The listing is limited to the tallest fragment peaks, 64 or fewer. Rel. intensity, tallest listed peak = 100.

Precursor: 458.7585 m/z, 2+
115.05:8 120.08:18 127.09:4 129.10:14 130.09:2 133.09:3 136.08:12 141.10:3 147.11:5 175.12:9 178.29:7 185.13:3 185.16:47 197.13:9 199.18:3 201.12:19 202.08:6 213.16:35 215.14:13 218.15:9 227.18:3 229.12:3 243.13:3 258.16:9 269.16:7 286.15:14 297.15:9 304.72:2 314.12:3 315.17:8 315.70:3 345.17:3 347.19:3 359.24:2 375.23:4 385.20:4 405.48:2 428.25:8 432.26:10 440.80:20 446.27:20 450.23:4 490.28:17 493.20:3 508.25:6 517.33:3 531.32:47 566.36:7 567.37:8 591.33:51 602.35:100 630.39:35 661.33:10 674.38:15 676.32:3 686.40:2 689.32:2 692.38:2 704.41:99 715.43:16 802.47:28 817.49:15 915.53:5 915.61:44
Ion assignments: 115.05 (b(1)), 129.10 (y(1)-18), 130.09 (y(1)-17), 147.11 (y(1)), 201.12 (y(2)-17), 202.08 (b(2)), 218.15 (y(2)), 297.15 (b(3)-18), 315.17 (b(3)), 347.19 (y(3)), 531.32 (y(5)), 602.35 (y(6)), 715.43 (y(7)), 802.47 (y(8))
Likeliest peptide: (carb)-ASIAALEAK, 80%

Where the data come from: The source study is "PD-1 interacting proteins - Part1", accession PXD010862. Sample organism: Mus musculus. Proteins were digested with trypsin. The instrument used was Orbitrap Fusion Lumos. Where isotope peaks gave a fragment's charge, it was converted to its singly charged m/z.